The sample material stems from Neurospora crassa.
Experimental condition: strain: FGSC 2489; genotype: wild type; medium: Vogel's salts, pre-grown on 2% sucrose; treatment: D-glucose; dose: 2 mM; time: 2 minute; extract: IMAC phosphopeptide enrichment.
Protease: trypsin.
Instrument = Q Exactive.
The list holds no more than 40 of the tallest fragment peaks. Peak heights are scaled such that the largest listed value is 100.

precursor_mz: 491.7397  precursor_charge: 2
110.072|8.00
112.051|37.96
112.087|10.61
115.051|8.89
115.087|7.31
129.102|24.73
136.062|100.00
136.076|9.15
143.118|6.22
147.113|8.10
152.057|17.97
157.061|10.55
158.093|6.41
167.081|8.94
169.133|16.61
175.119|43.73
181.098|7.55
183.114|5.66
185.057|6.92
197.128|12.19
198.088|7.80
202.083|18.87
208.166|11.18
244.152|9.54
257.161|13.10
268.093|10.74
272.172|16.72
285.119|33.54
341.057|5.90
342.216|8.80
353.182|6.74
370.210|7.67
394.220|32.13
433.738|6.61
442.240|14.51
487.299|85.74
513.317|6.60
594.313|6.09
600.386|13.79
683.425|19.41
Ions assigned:
112.087  imm. R-17
158.093  y1-17
175.119  y1
185.057  b2-17
202.083  b2
244.152  y4^2
285.119  b3-98
342.216  y6-98^2
487.299  y4
600.386  y5
683.425  y6-98
Peptide: SNT(ph)LPSKR
Assignment confidence: 0.99
PTMs: phosphorylation on T3 | Cleavages seen: 4 of 7 | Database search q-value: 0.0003 | From protein: Rho GTPase activator (NCU00196, U9W393) | Location: 438-445